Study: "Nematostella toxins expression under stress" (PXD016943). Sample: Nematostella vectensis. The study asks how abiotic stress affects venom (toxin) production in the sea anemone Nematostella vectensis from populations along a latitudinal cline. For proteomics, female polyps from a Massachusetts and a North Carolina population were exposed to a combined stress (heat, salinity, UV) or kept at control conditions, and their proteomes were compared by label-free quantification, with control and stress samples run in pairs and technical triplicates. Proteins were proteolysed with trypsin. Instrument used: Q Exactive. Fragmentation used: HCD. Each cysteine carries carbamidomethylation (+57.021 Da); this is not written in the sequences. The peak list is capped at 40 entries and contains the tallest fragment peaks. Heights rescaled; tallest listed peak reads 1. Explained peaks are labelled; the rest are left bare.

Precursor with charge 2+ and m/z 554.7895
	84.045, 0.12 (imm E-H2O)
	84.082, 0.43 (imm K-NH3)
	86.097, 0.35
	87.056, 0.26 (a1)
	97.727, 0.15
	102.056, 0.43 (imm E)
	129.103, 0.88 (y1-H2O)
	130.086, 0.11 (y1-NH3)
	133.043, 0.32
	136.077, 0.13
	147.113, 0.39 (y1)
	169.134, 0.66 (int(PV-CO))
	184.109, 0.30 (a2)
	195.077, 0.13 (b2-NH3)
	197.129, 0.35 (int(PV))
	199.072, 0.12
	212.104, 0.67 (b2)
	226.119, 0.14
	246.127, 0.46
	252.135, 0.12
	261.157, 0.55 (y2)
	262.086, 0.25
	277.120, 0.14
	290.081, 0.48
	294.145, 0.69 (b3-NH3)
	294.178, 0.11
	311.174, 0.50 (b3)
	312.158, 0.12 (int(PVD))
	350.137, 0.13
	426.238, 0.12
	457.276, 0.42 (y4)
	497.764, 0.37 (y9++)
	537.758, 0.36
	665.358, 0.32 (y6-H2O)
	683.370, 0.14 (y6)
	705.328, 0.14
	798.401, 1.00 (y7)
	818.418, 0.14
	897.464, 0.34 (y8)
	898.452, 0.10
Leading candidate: NPVDEPPVNK
Confidence: 99%
Competing matches: nothing close
PTMs: none
Chemical formula: C48H77N13O17
Calculated monoisotopic mass: 1107.5560 Da
Mass error: +7.6 ppm
Bond coverage: 7 of 9
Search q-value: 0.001
Protein: Calponin-homology (CH) domain-containing protein (NEMVEDRAFT_v1g239614, A7RNL3)
Residues: 1971-1980
Precursor neutral mass: 1107.564 Da